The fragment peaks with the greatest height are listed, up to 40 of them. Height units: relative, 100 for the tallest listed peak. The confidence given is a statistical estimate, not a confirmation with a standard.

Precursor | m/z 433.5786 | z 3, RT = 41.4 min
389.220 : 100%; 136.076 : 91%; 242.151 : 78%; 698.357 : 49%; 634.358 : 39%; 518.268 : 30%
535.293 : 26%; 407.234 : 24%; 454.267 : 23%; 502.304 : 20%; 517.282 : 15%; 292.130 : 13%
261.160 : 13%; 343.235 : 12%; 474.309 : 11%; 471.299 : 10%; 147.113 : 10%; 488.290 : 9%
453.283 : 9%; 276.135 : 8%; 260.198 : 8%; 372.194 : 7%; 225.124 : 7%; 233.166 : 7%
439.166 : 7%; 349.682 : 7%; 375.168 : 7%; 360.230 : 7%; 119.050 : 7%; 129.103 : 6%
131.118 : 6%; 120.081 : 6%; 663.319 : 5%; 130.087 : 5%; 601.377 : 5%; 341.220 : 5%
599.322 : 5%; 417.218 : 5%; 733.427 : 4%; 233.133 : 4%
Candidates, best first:
1) IQFLVYQM[+15.9949]LK (very strong, 99%)
PTMs: oxidation on M8; Chemical formula: C62H99N13O15S; Intensity explained: 88%; Backbone bonds with an ion: 8 of 9; Source protein: Mitogen-activated protein kinase 12 (MAPK12, P53778); Measured neutral mass: 1297.714 Da
Matched peaks: immonium F (120.081), y1-18 (129.103), y1-17 (130.087), immonium Y (136.076), y1 (147.113), b2-17 (225.124), internal FL-28 (233.166), b2 (242.151), y2 (260.198), internal FL (261.160), internal QF (276.135), internal YQ (292.130), y3-64 (343.235), y5^2 (349.682), internal FLV (360.230), b3-17 (372.194), b3 (389.220), y3 (407.234), internal YQM[+15.9949] (439.166), a4 (474.309), internal QFLV (488.290), b4 (502.304), y4-18 (517.282), y4-17 (518.268), y4 (535.293), b5 (601.377), y5-64 (634.358), y5 (698.357), y6-64 (733.427)

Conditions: Sample: Homo sapiens. Digestion of the proteins employed trypsin. MS2 fragmentation method: HCD.